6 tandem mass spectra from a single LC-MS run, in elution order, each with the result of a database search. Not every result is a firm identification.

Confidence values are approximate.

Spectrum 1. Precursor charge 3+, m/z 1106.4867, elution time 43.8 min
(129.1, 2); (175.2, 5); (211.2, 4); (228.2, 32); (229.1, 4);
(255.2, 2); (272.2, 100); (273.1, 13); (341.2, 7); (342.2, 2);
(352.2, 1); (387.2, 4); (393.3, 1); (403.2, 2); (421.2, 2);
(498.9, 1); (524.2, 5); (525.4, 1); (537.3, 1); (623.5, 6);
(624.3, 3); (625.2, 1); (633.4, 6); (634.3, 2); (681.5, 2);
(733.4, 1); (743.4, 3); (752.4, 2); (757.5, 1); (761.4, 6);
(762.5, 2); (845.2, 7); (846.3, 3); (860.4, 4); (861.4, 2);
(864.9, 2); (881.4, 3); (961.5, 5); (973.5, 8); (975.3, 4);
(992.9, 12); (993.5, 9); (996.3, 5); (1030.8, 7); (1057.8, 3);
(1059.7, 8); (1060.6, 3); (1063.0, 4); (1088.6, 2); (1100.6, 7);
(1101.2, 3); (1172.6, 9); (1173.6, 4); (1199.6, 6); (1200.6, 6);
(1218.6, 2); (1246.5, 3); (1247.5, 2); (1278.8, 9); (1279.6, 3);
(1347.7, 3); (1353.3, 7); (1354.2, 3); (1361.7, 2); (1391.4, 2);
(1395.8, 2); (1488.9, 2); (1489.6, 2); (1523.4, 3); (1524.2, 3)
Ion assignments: 175.2 (y1) | 272.2 (y2) | 387.2 (y3) | 524.2 (y4) | 752.4 (y6) | 881.4 (y7) | 996.3 (y8) | 1246.5 (y10) | 1361.7 (y11) | 681.5 (y11^2+) | 860.4 (y14^2+) | 961.5 (y16^2+) | 1059.7 (y18^2+) | 1172.6 (y20^2+) | 1278.8 (y22^2+) | 992.9 (y26^3+) | 228.2 (b2) | 341.2 (b3) | 761.4 (b7) | 973.5 (b9) | 1199.6 (b11) | 1523.4 (b27^2+) | 211.2 (b2-17) | 421.2 (b4-17) | 743.4 (b7-18) | 525.4 (y4 13C) | 762.5 (b7 13C) | 1200.6 (b11 13C) | 1247.5 (y10 13C)
Proposed peptides:
  VQIPVSHPDPEPVSDNEDDSYDEEVHDPR with an M+1 precursor (prob. 70%)
  VQIPVSHPDPEPVSDN[+0.9840]EDDSYDEEVHDPR (prob. 15%)
Protein's organism: Mus musculus

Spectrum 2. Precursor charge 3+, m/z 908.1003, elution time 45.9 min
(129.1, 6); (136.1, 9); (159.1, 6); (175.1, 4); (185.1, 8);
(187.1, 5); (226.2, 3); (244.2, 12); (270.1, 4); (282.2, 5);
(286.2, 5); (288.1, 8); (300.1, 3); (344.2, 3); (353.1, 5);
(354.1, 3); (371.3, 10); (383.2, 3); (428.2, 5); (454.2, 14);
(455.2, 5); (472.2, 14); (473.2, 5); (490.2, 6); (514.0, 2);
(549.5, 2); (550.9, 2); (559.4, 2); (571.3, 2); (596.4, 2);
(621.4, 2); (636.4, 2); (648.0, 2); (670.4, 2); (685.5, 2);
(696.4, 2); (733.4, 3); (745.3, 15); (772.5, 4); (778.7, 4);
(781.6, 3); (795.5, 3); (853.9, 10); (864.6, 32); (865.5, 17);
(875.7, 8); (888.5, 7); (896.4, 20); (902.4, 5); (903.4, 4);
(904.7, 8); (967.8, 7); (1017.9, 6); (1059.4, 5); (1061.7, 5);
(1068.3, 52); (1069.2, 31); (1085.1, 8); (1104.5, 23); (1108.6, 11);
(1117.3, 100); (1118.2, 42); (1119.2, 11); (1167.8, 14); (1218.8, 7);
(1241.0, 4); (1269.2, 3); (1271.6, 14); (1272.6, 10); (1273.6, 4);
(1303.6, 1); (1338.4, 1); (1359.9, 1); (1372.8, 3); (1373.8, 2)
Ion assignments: 244.2 (y2) | 864.6 (y8) | 781.6 (y14^2+) | 888.5 (y16^2+) | 1117.3 (y21^2+) | 745.3 (y21^3+) | 1167.8 (y22^2+) | 187.1 (b2) | 288.1 (b3) | 490.2 (b5) | 129.1 (y1-18) | 226.2 (y2-18) | 270.1 (b3-18) | 371.3 (b4-18) | 472.2 (b5-18) | 159.1 (a2) | 1068.3 (y21-98^2+ or y20^2+) | 473.2 (b5-18 13C) | 865.5 (y8 13C)
Proposed peptides:
  ADTTTPTTSAITASRSES[+79.9663]PPPLSEPK (prob. 80%)
  ADTTTPTTSAITASRS[+79.9663]ESPPPLSEPK (prob. 10%)
Protein's organism: Mus musculus

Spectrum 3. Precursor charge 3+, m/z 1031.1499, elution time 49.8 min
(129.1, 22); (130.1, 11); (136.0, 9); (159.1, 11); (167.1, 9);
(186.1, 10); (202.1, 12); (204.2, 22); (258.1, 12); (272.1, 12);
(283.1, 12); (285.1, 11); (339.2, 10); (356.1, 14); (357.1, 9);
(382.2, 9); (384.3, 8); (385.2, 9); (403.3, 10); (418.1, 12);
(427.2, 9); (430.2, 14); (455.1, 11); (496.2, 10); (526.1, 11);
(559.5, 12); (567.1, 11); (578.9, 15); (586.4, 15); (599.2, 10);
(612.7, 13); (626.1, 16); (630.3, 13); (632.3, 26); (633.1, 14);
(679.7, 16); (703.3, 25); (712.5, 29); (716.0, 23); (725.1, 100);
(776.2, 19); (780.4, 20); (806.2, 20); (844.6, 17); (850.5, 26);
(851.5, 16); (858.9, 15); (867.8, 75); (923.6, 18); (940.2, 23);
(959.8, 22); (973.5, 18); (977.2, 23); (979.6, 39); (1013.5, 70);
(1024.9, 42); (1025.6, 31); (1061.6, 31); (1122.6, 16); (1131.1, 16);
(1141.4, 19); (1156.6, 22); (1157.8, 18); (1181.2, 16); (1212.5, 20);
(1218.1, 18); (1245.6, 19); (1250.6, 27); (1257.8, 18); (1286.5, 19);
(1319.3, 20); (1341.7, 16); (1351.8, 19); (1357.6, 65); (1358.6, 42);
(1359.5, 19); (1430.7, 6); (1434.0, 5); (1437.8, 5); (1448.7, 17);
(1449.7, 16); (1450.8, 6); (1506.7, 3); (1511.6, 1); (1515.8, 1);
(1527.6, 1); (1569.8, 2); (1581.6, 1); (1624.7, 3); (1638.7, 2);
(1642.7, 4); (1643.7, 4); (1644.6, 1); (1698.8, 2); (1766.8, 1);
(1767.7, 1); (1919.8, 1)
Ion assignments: 204.2 (y2) | 403.3 (y4) | 632.3 (y7) | 703.3 (y8) | 850.5 (y9) | 979.6 (y10) | 1250.6 (y13) | 626.1 (y13^2+) | 1351.8 (y14) | 1448.7 (y15) | 725.1 (y15^2+) | 867.8 (y18^2+) | 578.9 (y18^3+) | 202.1 (b2) | 384.3 (b7^2+) | 923.6 (b8) | 1286.5 (b11) | 1357.6 (b12) | 1642.7 (b15) | 129.1 (y1-18) | 186.1 (y2-18) | 385.2 (y4-18) | 1430.7 (y15-18) | 716.0 (y15-18^2+) | 1319.3 (y26-18^2+) | 272.1 (b3-17) | 418.1 (b4-18) | 1437.8 (b13-17) | 1624.7 (b15-18) | 1024.9 (prec-18^3+) | 633.1 (y7 13C) | 851.5 (y9 13C) | 1358.6 (b12 13C) | 1449.7 (y15 13C) | 1643.7 (b15 13C)
Proposed peptides:
  SNSFSDEREFSAPSTPTGTLEFAGGDAKGK with an M+1 precursor (prob. 90%)
Protein's organism: Mus musculus | Residues whose order the peaks leave open: S1-N2, S3-E7, E9-S11, P13-T15, G18-L20, G24-D26, A27-K28, G29-K30

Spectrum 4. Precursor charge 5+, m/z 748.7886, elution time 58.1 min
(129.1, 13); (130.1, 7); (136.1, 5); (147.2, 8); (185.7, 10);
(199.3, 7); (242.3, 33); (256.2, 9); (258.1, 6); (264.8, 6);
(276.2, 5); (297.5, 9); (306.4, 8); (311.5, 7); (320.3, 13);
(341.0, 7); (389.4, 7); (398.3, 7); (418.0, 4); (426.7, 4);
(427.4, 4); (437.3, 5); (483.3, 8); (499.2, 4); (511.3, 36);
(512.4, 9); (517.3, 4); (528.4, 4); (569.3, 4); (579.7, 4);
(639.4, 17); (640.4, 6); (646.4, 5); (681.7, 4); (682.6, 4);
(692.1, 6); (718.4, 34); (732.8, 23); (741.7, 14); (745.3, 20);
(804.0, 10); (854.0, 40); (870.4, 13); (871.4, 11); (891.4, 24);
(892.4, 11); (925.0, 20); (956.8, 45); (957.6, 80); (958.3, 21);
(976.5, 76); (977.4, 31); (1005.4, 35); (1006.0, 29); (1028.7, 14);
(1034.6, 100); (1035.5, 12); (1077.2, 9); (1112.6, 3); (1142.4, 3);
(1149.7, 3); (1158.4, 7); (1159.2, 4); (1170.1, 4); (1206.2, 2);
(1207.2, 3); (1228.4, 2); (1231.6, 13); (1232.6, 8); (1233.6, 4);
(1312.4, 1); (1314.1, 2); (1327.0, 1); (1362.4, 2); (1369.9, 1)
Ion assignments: 147.2 (y1) | 276.2 (y2) | 389.4 (y3) | 517.3 (y4) | 646.4 (y5) | 437.3 (y7^2+) | 1077.2 (y17^2+) | 718.4 (y17^3+) | 854.0 (y20^3+) | 957.6 (y23^3+) | 976.5 (y24^3+) | 1034.6 (y26^3+) | 398.3 (b4) | 511.3 (b5) | 256.2 (b5^2+) | 639.4 (b6) | 320.3 (b6^2+) | 870.4 (b9) | 956.8 (b25^3+) | 129.1 (y1-18) | 258.1 (y2-18) | 499.2 (y4-18) | 1207.2 (y19-18^2+) | 1028.7 (y26-18^3+) | 483.3 (a5) | 745.3 (prec-18^5+) | 136.1 (imm. Y) | 512.4 (b5 13C) | 640.4 (b6 13C)
Proposed peptides:
  SRGPIQSSGPTIQDYLN[+0.9840]RPRPTWEEVKEQLEK (prob. 35%)
  SRGPIQSSGPTIQDYLNRPRPTWEEVKEQLEK with an M+1 precursor (prob. 20%)
  SRGPIQSSGPTIQ[+0.9840]DYLNRPRPTWEEVKEQLEK (prob. 10%)
  SRGPIQ[+0.9840]SSGPTIQDYLNRPRPTWEEVKEQLEK (prob. 10%)

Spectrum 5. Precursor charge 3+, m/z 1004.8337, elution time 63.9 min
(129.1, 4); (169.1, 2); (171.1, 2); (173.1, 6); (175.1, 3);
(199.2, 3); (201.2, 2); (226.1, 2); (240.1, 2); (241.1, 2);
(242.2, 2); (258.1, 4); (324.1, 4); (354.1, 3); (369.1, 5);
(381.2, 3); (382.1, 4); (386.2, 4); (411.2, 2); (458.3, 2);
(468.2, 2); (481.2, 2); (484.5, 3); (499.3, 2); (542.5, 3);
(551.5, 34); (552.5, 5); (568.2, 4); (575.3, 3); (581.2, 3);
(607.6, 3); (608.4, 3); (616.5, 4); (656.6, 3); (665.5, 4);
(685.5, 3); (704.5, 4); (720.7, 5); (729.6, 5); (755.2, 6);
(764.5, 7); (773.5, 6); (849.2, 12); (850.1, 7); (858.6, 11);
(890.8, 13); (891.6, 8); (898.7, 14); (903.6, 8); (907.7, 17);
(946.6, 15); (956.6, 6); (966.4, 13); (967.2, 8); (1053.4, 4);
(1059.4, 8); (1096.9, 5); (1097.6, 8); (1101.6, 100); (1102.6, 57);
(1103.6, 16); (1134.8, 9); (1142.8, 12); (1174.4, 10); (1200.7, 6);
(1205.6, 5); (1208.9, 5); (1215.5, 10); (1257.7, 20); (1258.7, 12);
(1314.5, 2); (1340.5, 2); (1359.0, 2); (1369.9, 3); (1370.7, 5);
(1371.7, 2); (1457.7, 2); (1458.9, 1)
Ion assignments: 175.1 (y1) | 575.3 (y5) | 704.5 (y6) | 903.6 (y8) | 1101.6 (y10) | 551.5 (y10^2+) | 1200.7 (y11) | 890.8 (y17^2+) | 1174.4 (y23^2+) | 258.1 (b2) | 386.2 (b3) | 499.3 (b4) | 411.2 (b7-98^2+) | 1215.5 (b11-17) | 616.5 (b12-98^2+) | 898.7 (b17-17^2+) | 907.7 (b18-98^2+) | 1257.7 (y12 or y24^2+) | 1102.6 (y10 13C)
Proposed peptides:
  QEQLS[+79.9663]PRGQAGPPESLGVPTAQETSVLR (prob. 98%)
Precursor error: +2.6 ppm | Protein's organism: Mus musculus | Residues whose order the peaks leave open: Q1-E2, P6-G11, P12-G17, P19-T20, A21-Q22, T24-L27

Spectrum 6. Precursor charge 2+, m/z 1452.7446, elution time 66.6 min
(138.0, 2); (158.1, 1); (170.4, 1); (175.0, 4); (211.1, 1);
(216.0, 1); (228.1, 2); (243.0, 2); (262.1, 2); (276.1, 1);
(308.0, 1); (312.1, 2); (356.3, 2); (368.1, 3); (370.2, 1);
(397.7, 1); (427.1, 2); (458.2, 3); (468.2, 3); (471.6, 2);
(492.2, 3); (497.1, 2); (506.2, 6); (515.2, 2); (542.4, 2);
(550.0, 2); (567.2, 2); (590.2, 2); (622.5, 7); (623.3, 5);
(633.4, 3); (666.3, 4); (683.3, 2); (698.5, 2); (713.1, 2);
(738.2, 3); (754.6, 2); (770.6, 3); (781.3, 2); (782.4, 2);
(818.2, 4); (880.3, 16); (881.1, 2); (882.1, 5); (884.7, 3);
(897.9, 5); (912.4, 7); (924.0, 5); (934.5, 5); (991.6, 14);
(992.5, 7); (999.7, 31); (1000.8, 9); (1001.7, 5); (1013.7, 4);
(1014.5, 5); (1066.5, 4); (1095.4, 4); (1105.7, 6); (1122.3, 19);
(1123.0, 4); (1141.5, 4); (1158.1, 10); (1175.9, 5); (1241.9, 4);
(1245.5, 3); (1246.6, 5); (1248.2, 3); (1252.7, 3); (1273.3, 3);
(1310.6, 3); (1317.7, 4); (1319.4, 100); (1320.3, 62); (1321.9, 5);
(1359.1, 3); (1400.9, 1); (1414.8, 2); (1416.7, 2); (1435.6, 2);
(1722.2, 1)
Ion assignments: 175.0 (y1) | 468.2 (y4) | 622.5 (y6) | 934.5 (y10) | 991.6 (y11) | 1246.6 (y14) | 1317.7 (y15) | 1122.3 (y28^2+) | 590.2 (b6) | 1245.5 (b15) | 1141.5 (b14-17) | 633.4 (a7) | 992.5 (y11 13C)
Proposed peptides:
  AGFQSVAPSGGAGASGGAGVAAALGPGGTPGPPVR with an M+1 precursor (prob. 90%)
Protein's organism: Mus musculus | Residues whose order the peaks leave open: A1-V6, P8-S15, G16-V20, A22-L24, P26-T29, P30-G31, P32-V34

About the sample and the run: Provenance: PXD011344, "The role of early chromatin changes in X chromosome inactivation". Sample: Mus musculus. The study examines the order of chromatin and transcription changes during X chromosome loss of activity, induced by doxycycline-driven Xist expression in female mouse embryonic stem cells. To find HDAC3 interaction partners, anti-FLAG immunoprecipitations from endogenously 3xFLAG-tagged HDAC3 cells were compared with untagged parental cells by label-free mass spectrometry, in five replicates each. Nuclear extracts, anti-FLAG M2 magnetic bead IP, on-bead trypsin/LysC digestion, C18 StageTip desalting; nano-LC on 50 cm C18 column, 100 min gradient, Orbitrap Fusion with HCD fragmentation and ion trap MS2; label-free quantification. Experimental condition: strain: TX1072 female embryonic stem cell line or derived clone; material: embryonic stem cell nuclear extract; extract: anti-FLAG immunoprecipitation, on-bead digest. Proteins were cut into peptides with trypsin. Spectra from Orbitrap Fusion, fragmentation method HCD. Fragment m/z values are accurate only to about 0.5.